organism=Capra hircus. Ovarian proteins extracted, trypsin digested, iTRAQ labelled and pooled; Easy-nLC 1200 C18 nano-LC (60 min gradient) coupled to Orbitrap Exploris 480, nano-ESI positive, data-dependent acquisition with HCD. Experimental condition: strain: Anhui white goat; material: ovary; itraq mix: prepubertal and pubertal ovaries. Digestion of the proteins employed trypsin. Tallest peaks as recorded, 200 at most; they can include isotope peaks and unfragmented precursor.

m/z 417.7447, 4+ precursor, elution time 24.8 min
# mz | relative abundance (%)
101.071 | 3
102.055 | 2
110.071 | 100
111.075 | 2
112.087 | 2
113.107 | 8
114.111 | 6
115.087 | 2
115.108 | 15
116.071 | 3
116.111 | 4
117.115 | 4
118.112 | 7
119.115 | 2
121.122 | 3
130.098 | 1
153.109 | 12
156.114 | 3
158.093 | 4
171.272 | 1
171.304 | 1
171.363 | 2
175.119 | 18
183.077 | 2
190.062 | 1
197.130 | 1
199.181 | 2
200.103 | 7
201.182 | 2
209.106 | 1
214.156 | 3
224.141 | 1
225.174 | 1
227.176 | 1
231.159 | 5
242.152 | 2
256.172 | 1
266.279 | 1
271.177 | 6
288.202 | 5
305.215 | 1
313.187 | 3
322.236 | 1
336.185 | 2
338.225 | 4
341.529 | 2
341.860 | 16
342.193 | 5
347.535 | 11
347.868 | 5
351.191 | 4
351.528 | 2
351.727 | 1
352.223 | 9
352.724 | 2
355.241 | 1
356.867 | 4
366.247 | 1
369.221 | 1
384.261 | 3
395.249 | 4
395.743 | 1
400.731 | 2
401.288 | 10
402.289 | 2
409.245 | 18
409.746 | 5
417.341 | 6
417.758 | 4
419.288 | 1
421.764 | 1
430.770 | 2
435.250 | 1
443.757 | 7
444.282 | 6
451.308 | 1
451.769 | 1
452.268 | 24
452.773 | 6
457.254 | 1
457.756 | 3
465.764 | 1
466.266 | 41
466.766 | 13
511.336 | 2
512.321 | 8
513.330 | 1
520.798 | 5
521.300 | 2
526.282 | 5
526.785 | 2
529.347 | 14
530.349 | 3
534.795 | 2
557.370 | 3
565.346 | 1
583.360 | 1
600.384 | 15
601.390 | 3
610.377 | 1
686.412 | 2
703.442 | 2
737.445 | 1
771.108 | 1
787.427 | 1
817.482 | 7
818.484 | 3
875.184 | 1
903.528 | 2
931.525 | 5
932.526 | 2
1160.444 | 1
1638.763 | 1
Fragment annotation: y1+ at 175.119; y2+ at 288.202; y3+ at 401.288; y4+ at 529.347; y5+ at 600.384; y6+ at 737.445; y6++ at 369.221; b1++ at 231.159; b3+ at 703.442; b3++ at 352.223; b4+ at 817.482; b4++ at 409.245; b5+ at 931.525; b5++ at 466.266; b6++ at 534.795; b6+++ at 356.867; y1-NH3+ at 158.093; y2-NH3+ at 271.177; y3-NH3+ at 384.261; y4-H2O+ at 511.336; y4-NH3+ at 512.321; y5-NH3+ at 583.360; b2-NH3+ at 557.370; b3-NH3+ at 686.412; b4-NH3++ at 400.731; b5-H2O++ at 457.254; b5-NH3++ at 457.756; b6-NH3++ at 526.282; a5+ at 903.528; internal LL-CO at 199.181; internal AQ at 200.103; internal QL-CO at 214.156; internal LL at 227.176; internal QL at 242.152; internal AQL at 313.187; Q immonium at 101.071; E immonium at 102.055; H immonium at 110.071; R-NH3 immonium at 112.087; tag reporter at 113.107; tag reporter at 114.111; tag reporter at 115.108; tag reporter at 116.111; tag reporter at 117.115; tag reporter at 118.112; tag reporter at 119.115; tag reporter at 121.122; H immonium isotope at 111.075; b3++ isotope at 352.724; y3+ isotope at 402.289; b4++ isotope at 409.746; b5++ isotope at 466.766; b6-NH3++ isotope at 526.785; y4+ isotope at 530.349; y5+ isotope at 601.390; b4+ isotope at 818.484; b5+ isotope at 932.526
Suggested sequence: (itraq8)-RLENNHAQLLR, 99%
Mods: an iTRAQ 8-plex tag on the N-terminus | Calculated mass: 1666.9534 Da | Mass error: -2.2 ppm | Bond coverage: 9 of 10